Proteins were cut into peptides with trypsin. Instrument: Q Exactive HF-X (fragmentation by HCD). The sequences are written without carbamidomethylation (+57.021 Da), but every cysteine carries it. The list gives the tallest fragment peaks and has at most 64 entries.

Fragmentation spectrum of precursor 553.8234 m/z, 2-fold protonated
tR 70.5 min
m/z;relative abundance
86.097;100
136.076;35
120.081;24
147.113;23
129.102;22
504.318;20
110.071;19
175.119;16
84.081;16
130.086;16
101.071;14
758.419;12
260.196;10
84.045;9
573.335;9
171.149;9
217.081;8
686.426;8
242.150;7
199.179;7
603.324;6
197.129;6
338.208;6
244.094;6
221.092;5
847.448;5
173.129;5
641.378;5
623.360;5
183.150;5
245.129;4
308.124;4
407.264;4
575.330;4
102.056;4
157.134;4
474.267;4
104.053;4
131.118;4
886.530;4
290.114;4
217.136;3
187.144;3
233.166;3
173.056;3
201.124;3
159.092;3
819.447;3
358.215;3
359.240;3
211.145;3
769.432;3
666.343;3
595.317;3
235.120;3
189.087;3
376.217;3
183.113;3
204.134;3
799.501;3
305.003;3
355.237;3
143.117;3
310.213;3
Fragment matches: 84.045 a(1) | 84.081 imm(K-NH3) | 86.097 imm(L/I) | 101.071 imm(Q) | 110.071 imm(H) | 120.081 imm(F) | 129.102 y(1)-H2O | 130.086 y(1)-NH3 | 147.113 y(1) | 197.129 a(2) | 235.120 int(HP) | 242.150 int(LQ) | 245.129 int(PF) | 260.196 y(2) | 310.213 a(3) | 338.208 b(3) | 355.237 int(LLQ) | 358.215 int(PFL) | 407.264 y(3) | 504.318 y(4) | 575.330 a(5) | 603.324 b(5) | 641.378 y(5) | 769.432 y(6) | 819.447 a(7) | 847.448 b(7)
Putative IDs:
  [-17.0265]-QLLQHPFLK, leaning, 75%
  [-17.0265]-QLLQHPFIK, doubtful, 25%
The sequence fits with Ile and with Leu.